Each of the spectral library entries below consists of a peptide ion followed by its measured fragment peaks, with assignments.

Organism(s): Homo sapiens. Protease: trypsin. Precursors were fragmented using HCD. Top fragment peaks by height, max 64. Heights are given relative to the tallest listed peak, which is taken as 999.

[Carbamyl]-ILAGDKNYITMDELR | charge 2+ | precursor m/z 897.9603
	120.080, 82
	129.102, 999 a1
	136.075, 88 Y immonium
	147.113, 55
	157.097, 575 b1
	157.133, 95 int LA-28
	158.092, 59 y1-17
	159.092, 67
	175.119, 358 y1
	185.128, 118 int LA
	199.180, 138
	215.139, 68 int IT
	225.159, 60
	226.118, 180
	227.175, 183
	240.134, 63
	242.150, 58 int LAG
	243.134, 55 int EL
	244.093, 65 int AGD
	244.128, 155 int DK
	270.180, 757 b2
	278.114, 54 int NY
	283.139, 114
	288.202, 410 y2
	300.154, 174
	301.148, 82 int GDK
	324.191, 70
	341.217, 139 b3
	354.177, 53
	357.176, 181 int LAGD
	372.187, 107 int AGDK
	415.194, 79 int GDKN
	417.244, 496 y3
	485.273, 74
	486.230, 82
	532.271, 125 y4
	599.315, 53
	641.824, 179 y10^2
	649.293, 110
	662.325, 86
	663.310, 209 y5
	699.345, 68
	719.339, 70 y12-17^2
	727.848, 130 y12^2
	754.856, 82 y13-17^2
	762.379, 128
	763.367, 289 y13^2
	764.358, 828 y6
	819.909, 348 y14^2
	867.448, 56
	875.467, 62
	876.451, 417
	877.442, 639 y7
	889.439, 116 p-17^2
	1040.505, 864 y8
	1137.518, 119 y9-17
	1154.547, 999 y9
	1282.643, 400 y10
	1397.668, 181 y11
	1437.667, 107 y12-17
	1454.689, 844 y12
	1508.722, 68
	1525.726, 766 y13
	1638.810, 107 y14
Assignment confidence: 0.99

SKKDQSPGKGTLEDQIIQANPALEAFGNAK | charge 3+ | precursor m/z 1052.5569
	129.102, 319 y1-18
	169.097, 128 int PA
	175.119, 65
	216.134, 133 b2
	218.149, 71 y2
	242.150, 106 int QI
	244.092, 113 int DQ
	282.181, 77 int PAL
	283.175, 94 int PGK
	314.146, 81 int QAN
	332.192, 71 y3
	357.176, 109 int DQI
	371.228, 104
	372.187, 76 y4-17
	389.213, 268 y4
	411.223, 99 int PALE
	441.244, 70 b4-18
	459.257, 153 b4
	482.259, 76 int PALEA
	509.271, 77 y10^2
	536.281, 297 y5
	587.313, 122 b5
	607.319, 362 y6
	656.334, 66 b6-18
	657.332, 67
	674.345, 266 b6
	678.859, 88 b13^2
	736.365, 357 y7
	744.884, 96
	791.393, 94 b15-18^2
	791.891, 128 b15-17^2
	798.398, 80
	800.399, 487 b15^2
	834.434, 112 y16-17^2
	842.945, 260 y16^2
	847.937, 93 b16-18^2
	848.434, 208 b16-17^2
	849.444, 253 y8
	856.942, 476 b16^2
	871.429, 68
	904.979, 83 b17-17^2
	913.484, 265 b17^2
	920.483, 96 y9
	926.452, 77
	956.517, 114 b9
	977.514, 136 b18^2
	1000.508, 88 y10-17
	1008.497, 351
	1009.500, 741
	1013.033, 129 b19^2
	1017.534, 999 y10
	1020.051, 571
	1039.540, 124
	1061.548, 67 b20-17^2
	1070.053, 137 b20^2
	1114.558, 66 y11-17
	1131.578, 387 y11
	1152.627, 69
	1202.613, 376 y12
	1313.646, 184 y13-17
	1330.672, 314 y13
	1443.756, 331 y14
	1471.734, 108 b14
	1713.874, 72
Assignment confidence: 0.90